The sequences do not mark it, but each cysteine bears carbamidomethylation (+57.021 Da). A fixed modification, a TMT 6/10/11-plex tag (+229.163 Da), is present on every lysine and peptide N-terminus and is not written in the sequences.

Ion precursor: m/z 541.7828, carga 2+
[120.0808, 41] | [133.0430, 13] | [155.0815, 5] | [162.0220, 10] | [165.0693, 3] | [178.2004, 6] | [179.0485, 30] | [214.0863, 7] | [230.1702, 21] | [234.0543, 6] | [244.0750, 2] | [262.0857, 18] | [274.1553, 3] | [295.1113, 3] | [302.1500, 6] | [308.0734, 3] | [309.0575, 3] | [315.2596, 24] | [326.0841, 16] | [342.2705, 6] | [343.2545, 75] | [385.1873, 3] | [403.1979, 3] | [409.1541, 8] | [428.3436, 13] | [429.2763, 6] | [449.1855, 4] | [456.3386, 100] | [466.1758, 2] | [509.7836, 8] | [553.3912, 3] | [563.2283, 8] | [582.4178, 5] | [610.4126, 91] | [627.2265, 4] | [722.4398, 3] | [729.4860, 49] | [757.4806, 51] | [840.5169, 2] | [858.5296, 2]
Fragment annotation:
y1: 179.0485
y2: 326.0841
y5: 627.2265
b1: 343.2545
b2: 456.3386
b3: 553.3912
b4: 610.4126
b5: 757.4806
y2-CH4SO: 262.0857
y2-H2O: 308.0734
y3-CH4SO: 409.1541
y4-CH4SO: 466.1758
y5-CH4SO: 563.2283
b6-CH4SO: 840.5169
a1: 315.2596
a2: 428.3436
a4: 582.4178
a5: 729.4860
precursor-CH4SO++: 509.7836
internal-PG: 155.0815
internal-FM[Oxidation]: 295.1113
internal-PGF: 302.1500
internal-PGFM[Oxidation]: 449.1855
F immonium: 120.0808
C(cam) immonium: 133.0430
intact tag: 230.1702
Best hit: IIPGFM[Oxidation]C
Match probability: 99%
Competing matches: none
PTMs: oxidation on M6; Chemical formula: C46[13C]4H80N9[15N]O12S2; Theoretical neutral mass: 1081.5503 Da; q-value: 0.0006; Source protein: Peptidyl-prolyl cis-trans isomerase A (Ppia, P17742); Residues: 56-62; Observed mass: 1081.551 Da; Specificity: one end was not made by the enzyme

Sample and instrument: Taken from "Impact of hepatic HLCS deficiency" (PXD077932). The material is from Mus musculus. Sample conditions: run type: fraction series; material: liver; genotype: Hlcs floxed; time: 24 h fasted; tmt mix: eGFP-injected control and iCre-injected Hlcs liver knockout; fraction: 10. The enzyme used for digestion was trypsin. Peptides were fragmented with HCD and the spectra were recorded on Orbitrap Fusion Lumos.